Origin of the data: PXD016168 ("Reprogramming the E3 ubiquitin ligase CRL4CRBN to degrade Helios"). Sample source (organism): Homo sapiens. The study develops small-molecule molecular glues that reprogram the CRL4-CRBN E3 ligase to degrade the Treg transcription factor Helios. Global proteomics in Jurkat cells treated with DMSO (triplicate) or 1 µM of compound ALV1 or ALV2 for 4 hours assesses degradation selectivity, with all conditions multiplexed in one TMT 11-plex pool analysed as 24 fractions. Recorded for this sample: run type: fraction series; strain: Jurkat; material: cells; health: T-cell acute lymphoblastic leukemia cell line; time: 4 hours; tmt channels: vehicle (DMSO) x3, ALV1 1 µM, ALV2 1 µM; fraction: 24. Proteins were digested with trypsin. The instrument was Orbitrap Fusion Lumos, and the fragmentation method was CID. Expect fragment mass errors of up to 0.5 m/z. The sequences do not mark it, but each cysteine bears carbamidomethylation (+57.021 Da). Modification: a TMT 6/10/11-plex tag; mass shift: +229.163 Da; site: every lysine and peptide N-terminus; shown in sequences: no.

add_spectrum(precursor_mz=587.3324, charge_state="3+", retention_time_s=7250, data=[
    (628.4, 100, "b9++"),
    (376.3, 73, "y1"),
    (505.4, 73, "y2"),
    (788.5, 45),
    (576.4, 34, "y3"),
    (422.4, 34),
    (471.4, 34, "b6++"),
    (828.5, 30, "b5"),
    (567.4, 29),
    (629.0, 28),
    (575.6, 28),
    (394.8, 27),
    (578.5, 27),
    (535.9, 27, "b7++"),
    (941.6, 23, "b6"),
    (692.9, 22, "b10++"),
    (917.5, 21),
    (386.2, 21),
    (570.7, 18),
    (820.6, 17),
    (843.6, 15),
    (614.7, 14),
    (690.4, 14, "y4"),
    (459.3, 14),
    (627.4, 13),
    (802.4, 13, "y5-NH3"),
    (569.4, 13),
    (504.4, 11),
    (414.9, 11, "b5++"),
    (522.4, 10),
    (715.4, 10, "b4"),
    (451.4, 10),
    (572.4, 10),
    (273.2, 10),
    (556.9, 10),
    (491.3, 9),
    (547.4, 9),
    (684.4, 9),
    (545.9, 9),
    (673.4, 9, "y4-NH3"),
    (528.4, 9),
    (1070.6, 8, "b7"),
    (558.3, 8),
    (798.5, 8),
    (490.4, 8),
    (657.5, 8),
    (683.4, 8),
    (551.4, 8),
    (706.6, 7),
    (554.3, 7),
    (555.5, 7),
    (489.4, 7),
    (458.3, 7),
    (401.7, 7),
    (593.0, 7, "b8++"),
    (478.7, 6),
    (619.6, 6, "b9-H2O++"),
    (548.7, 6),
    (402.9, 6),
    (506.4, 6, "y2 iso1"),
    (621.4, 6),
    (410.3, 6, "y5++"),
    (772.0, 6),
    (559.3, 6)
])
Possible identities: {"LENELLENAEK": "99%"}
Modifications: only the fixed ones
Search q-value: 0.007
From protein: Ninein (NIN, Q8N4C6)
Taxon: Homo sapiens
Residues the ladder does not order: L1-E4